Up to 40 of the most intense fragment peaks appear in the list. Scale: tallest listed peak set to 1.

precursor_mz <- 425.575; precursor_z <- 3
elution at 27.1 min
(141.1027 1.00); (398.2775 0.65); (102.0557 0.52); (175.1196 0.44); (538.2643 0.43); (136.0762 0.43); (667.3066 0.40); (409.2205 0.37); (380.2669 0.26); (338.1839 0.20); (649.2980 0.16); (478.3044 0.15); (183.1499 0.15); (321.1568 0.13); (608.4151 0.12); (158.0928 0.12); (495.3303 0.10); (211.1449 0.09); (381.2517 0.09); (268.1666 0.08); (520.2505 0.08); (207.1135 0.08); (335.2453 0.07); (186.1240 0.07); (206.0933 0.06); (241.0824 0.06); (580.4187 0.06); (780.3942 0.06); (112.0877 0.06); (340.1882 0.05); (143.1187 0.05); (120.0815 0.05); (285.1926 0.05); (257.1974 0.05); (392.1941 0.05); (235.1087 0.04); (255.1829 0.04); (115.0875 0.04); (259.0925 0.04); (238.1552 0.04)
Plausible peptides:
1. (cam)-KVLPLEEAYR, probability 0.85
2. K(cam)VLPLEEAYR, probability 0.05
Formula: C58H95N15O17 | Calculated monoisotopic mass: 1273.7030 Da | Bond coverage: 9 of 9 | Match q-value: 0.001 | Observed mass: 1273.703 Da | Order not shown by the fragments: none
Marked peaks, taking the likeliest candidate:
* 398.28 = b3
* 102.06 = E immonium
* 175.12 = y1
* 538.26 = y4
* 136.08 = Y immonium
* 667.31 = y5
* 409.22 = y3
* 380.27 = b3-H2O
* 338.18 = y2
* 649.30 = y5-H2O
* 478.30 = b4-NH3
* 183.15 = internal LP-CO
* 321.16 = y2-NH3
* 608.42 = b5
* 158.09 = y1-NH3
* 495.33 = b4
* 211.14 = internal LP
* 381.25 = b3-NH3
* 268.17 = b2-NH3
* 520.25 = y4-H2O
* 207.11 = internal AY-CO
* 186.12 = b1
* 241.08 = internal EE-H2O
* 580.42 = a5
* 780.39 = y6
* 112.09 = R-NH3 immonium
* 340.19 = internal PLE
* 285.19 = b2
* 257.20 = a2
* 392.19 = y3-NH3
* 235.11 = internal AY
* 259.09 = internal EE

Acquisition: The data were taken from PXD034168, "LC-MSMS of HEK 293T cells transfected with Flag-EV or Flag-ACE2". Sample origin: Homo sapiens. Anti-FLAG M2 immunoprecipitation from transfected HEK293T lysates, SDS-PAGE, whole-lane excision, in-gel trypsin digestion; Easy-nLC 1000 nanoLC coupled to Q Exactive, searched with Proteome Discoverer 1.4. The sample: strain: HEK293T; material: cell lysate; genotype: Flag empty vector; treatment: bait: none (Flag empty vector control); extract: anti-FLAG M2 immunoprecipitation, whole gel lane. The digest was prepared with trypsin. MS instrument: Q Exactive HF | fragmentation: HCD.